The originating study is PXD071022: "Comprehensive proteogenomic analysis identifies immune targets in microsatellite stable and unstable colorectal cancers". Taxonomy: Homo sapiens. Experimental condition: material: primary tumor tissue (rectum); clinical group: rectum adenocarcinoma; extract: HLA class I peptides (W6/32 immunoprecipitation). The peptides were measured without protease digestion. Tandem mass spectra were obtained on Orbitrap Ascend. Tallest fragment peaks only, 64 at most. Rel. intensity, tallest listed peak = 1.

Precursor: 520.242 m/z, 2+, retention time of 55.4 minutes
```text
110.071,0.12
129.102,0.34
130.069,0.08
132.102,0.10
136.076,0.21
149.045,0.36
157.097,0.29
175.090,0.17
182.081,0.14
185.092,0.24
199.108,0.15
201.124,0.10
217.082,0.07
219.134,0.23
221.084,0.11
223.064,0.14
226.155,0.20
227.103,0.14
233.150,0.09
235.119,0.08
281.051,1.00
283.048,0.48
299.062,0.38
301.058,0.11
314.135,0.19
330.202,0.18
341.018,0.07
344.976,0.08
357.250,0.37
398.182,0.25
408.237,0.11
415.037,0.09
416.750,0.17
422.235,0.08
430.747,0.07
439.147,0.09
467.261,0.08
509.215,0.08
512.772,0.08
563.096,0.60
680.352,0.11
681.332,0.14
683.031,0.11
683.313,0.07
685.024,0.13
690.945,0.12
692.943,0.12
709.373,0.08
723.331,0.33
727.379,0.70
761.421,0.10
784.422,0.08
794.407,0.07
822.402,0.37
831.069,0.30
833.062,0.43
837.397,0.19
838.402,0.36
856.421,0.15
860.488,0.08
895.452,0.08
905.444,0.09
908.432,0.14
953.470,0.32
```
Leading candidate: MASDYDPKL
Reliability: 90%
Calculated monoisotopic mass: 1038.4692 Da
Matched intensity: 9%
Cleavages seen: 4 of 8
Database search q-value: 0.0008
Organism: Homo sapiens
Residues whose order the peaks leave open: S3-D6, P7-K8
Ion assignments: y1 = 132.10 | y3 = 357.25 | y7 = 837.40 | y8 = 908.43 | a2 = 175.09 | immonium Y = 136.08
Probable co-eluting peptide: SPEPYHPTL/2 at m/z 520.76, with b2 = 185.09 | y2 = 233.15 | b3 = 314.14 | y3 = 330.20 | y4 = 467.26 | y6 = 727.38 | y7 = 856.42 | y8 = 953.47